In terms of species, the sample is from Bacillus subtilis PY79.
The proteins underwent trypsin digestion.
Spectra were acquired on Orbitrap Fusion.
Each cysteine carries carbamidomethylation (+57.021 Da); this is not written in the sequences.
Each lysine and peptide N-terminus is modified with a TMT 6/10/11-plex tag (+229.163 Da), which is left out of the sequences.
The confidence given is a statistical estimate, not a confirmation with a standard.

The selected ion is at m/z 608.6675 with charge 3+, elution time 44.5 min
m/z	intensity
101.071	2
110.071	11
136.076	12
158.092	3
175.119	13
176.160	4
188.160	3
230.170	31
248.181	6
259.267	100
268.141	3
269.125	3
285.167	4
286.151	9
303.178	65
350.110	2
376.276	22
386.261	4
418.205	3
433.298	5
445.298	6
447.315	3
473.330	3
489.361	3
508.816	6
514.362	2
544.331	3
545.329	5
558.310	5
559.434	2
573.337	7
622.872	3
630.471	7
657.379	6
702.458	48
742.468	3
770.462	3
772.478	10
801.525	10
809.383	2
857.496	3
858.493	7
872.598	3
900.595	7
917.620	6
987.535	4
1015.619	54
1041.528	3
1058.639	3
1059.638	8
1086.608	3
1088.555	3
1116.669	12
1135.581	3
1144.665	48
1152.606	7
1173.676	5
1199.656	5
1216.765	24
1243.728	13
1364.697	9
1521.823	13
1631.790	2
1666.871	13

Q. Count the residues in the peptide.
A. 11 amino acid residues.

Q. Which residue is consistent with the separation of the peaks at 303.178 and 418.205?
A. The match is aspartate (D): gap 115.027, residue mass 115.027.

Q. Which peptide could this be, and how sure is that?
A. KDVVDEVYDQR
P(correct): 99%

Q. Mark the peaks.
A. y_1 (175.12) | y_2 (303.18) | y_3 (418.21) | y_6 (809.38) | b_2 (702.46) | b_3 (801.53) | b_4 (900.60) | b_5 (1015.62) | b_6 (1144.67) | b_7 (1243.73) | b_9 (1521.82) | y_1-NH3 (158.09) | y_2-H2O (285.17) | y_2-NH3 (286.15) | a_1 (559.43) | a_4 (872.60) | a_6 (1116.67) | Imm-Q (101.07) | Imm-Y (136.08) | whole tag (230.17)